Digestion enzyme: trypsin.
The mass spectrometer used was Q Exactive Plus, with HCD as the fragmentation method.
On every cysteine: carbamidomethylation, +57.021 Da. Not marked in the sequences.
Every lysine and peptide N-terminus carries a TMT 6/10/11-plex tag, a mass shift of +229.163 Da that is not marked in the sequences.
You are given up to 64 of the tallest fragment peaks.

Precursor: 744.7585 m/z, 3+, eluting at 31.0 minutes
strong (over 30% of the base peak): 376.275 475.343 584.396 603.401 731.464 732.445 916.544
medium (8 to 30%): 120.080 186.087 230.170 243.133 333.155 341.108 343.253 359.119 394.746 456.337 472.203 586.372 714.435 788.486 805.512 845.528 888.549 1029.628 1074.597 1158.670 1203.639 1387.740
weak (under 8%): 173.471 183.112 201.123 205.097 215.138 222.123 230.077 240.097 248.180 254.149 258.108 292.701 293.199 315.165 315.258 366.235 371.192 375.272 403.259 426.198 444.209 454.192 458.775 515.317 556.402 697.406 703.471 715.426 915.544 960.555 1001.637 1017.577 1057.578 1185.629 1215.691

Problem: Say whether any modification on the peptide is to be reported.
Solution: Nope.

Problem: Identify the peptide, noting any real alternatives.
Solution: ILQFGQIEGGDIEQVK (prob. 99%)

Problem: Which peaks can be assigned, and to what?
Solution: immonium F = 120.080, int(GQ) = 186.087, int(FG) = 205.097, int(IE-CO) = 215.138, int(GGD) = 230.077, whole tag = 230.170, int(EQ-H2O) = 240.097, int(IE) = 243.133, int(EQ) = 258.108, a1 = 315.258, int(QFG) = 333.155, b1 = 343.253, int(EGGD) = 359.119, int(QIE) = 371.192, y1 = 376.275, b2 = 456.337, y2 = 475.343, a3 = 556.402, b3 = 584.396, y3-NH3 = 586.372, y3 = 603.401, a4 = 703.471, b4-NH3 = 714.435, b4 = 731.464, y4 = 732.445, b5 = 788.486, y5 = 845.528, a6 = 888.549, b6 = 916.544, y6 = 960.555, a7 = 1001.637, y7 = 1017.577, b7 = 1029.628, y8-NH3 = 1057.578, y8 = 1074.597, b8 = 1158.670, y9-H2O = 1185.629, y9 = 1203.639, b9 = 1215.691, b11 = 1387.740